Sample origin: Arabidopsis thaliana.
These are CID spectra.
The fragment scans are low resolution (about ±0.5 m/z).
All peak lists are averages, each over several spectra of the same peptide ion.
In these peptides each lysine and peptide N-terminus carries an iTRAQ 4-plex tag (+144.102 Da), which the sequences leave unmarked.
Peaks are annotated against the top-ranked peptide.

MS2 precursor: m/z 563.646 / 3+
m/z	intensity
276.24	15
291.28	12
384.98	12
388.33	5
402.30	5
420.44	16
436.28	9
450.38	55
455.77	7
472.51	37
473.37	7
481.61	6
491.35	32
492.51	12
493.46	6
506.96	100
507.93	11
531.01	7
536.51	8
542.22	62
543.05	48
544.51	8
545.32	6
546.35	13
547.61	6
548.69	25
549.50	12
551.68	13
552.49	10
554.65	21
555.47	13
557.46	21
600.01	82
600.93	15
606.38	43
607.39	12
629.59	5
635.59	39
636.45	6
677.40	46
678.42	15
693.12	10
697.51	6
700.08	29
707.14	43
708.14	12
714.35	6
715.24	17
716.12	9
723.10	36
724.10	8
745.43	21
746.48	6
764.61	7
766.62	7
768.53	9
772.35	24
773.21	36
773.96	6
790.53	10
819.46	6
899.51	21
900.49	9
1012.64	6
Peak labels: 291.28 -> y1; 384.98 -> b6++; 388.33 -> a2; 402.30 -> y2-H2O; 420.44 -> y2; 450.38 -> b7++; 491.35 -> y3; 492.51 -> y3 isotope; 506.96 -> b8++; 542.22 -> b9++; 544.51 -> y9-H2O++; 600.01 -> b10++; 606.38 -> y4; 607.39 -> y4 isotope; 635.59 -> b11++; 677.40 -> y5; 678.42 -> y5 isotope; 697.51 -> b5; 700.08 -> b12++; 768.53 -> b6; 790.53 -> y6; 899.51 -> b7; 900.49 -> b7 isotope; 1012.64 -> b8
Candidate peptides:
1. DRPAIAMIADAEK (prob. 0.99)
Intensity explained: 53% | Cleavages seen: 8 of 12